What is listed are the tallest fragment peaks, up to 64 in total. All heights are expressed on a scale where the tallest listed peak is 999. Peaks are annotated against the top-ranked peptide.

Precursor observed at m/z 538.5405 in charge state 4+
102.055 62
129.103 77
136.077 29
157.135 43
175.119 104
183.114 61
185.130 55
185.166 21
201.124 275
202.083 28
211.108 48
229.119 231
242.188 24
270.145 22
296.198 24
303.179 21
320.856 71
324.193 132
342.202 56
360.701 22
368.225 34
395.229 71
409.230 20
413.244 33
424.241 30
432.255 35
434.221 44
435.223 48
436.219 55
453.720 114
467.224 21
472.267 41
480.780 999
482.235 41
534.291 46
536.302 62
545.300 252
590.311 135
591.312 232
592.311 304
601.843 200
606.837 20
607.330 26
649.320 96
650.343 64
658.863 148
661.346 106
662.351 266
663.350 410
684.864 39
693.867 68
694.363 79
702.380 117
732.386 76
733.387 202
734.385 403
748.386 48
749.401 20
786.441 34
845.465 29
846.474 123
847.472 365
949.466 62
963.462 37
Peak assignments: 102.055 = Imm-E; 136.077 = Imm-Y; 175.119 = y1; 242.188 = b2; 320.856 = y8+++; 368.225 = y6++; 409.230 = y3; 432.255 = y7++; 472.267 = y8-NH3++; 480.780 = y8++; 534.291 = b4; 545.300 = y9++; 601.843 = y10++; 649.320 = b5; 650.343 = y11-NH3++; 658.863 = y11++; 693.867 = y12-NH3++; 694.363 = y12-NH3++ 13C; 702.380 = y12++; 748.386 = b6; 846.474 = y7-NH3; 949.466 = b8
Possible sequences:
1) IKEYDVSNLEPQVARPHR (0.99)
Formula: C94H151N29O29 | Monoisotopic mass: 2150.1232 Da | Share of listed intensity explained: 39% | Bond coverage: 12 of 17 | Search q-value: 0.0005 | Precursor neutral mass: 2150.133 Da | Cleavage: one end was not made by the enzyme | Residues whose order the peaks leave open: I1-K2, E3-Y4, V13-R15, P16-H17

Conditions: Sample: Desulfofundulus sp. TPOSR. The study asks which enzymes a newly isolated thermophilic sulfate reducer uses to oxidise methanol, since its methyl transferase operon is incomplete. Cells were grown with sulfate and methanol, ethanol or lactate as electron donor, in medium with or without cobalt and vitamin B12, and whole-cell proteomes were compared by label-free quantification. Conditions of this sample: strain: TPOSR (DSM 110707); genome: GCF_011393055.1; material: cells; treatment: lactate (20 mM) as electron donor; time: mid-exponential phase. The protease here was trypsin. Instrument: Orbitrap Exploris 480; fragmentation: HCD.